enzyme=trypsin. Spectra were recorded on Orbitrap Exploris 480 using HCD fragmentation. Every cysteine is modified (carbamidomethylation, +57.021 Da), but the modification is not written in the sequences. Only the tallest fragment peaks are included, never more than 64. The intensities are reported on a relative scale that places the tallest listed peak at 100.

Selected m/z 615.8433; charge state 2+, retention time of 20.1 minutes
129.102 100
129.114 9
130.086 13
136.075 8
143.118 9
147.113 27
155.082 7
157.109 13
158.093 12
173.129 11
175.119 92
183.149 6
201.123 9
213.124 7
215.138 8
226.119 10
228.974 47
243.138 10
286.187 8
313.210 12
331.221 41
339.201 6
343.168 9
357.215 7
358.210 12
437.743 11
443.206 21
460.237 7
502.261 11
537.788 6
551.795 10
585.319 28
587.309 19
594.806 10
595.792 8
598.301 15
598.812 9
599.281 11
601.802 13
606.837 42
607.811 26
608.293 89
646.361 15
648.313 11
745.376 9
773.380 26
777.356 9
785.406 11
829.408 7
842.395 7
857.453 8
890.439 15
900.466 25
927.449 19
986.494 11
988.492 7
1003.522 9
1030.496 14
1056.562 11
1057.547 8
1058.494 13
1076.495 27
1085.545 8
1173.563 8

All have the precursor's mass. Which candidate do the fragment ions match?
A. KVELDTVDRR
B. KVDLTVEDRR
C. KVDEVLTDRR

A = KVELDTVDRR.

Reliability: 99%
Peak assignments:
- y1 +R, 175.12
- y2 +R, 331.22
- y5 +TVD, 646.36
- y7²⁺ +LD, 437.74
- y8 +E, 1003.52
- y8²⁺, 502.26
- y9²⁺ +V, 551.80
- b3 +KVE, 357.22
- b5 +LD, 585.32
- b8 +TVD, 900.47
- b9 +R, 1056.56
- y1-H2O, 157.11
- y1-NH3, 158.09
- y2-H2O, 313.21
- y7-NH3, 857.45
- y8-NH3, 986.49
- y9-NH3, 1085.55
- b3-H2O, 339.20
- p-H2O²⁺, 606.84
- Imm-R, 129.11